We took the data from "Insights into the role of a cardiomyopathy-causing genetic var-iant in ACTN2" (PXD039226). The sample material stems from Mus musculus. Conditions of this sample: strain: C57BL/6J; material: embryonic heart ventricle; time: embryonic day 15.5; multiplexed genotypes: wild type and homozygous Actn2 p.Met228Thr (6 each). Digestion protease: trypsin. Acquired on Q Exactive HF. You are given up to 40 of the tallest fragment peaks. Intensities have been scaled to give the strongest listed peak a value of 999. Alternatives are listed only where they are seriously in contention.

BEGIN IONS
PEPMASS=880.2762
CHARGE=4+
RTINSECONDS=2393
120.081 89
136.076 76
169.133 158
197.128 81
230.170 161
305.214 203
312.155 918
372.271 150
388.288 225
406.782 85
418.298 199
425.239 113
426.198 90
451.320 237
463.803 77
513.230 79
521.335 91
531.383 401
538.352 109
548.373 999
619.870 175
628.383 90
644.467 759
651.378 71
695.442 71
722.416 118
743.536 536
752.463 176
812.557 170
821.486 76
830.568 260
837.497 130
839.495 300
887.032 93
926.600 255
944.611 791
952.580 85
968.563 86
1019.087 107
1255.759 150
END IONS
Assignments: [(451.320, "y1 +K[TMTpro]"), (548.373, "y2 +P"), (695.442, "y3 +F"), (752.463, "y4 +G"), (839.495, "y5 +S"), (952.580, "y6 +I"), (837.497, "y9²⁺ +AW[Dioxidation]K[TMTpro]"), (887.032, "y10²⁺ +V"), (968.563, "y11²⁺ +Y"), (1019.087, "y12²⁺ +T"), (418.298, "b1 +[TMTpro]-L"), (531.383, "b2 +L"), (644.467, "b3 +I"), (743.536, "b4 +V"), (830.568, "b5 +S"), (944.611, "b6 +N"), (1255.759, "b9 +PVD"), (821.486, "y5-H2O"), (812.557, "b5-H2O"), (926.600, "b6-H2O"), (169.133, "internal PV-CO"), (197.128, "internal PV"), (312.155, "internal PVD"), (425.239, "internal PVDI"), (426.198, "internal NPVD"), (651.378, "internal W[Dioxidation]K[TMTpro]"), (722.416, "internal AW[Dioxidation]K[TMTpro]"), (120.081, "imm F"), (136.076, "imm Y"), (305.214, "whole tag")]
Rank 1: [TMTpro]-LLIVSNPVDILTYVAW[Dioxidation]K[TMTpro]ISGFPK[TMTpro] (prob. 0.85) or none of these (prob. 0.15)
PTMs: a TMTpro tag on the N-terminus, dioxidation on W16, a TMTpro tag on K17 and a TMTpro tag on K23
Elemental formula: C149[13C]21H272N30[15N]6O42
Theoretical neutral mass: 3517.0781 Da
Error: -0.7 ppm
Backbone bonds with an ion: 17 of 22
From protein: L-lactate dehydrogenase A chain (Ldha, P06151)
Residues whose order the peaks leave open: P7-D9, A15-K17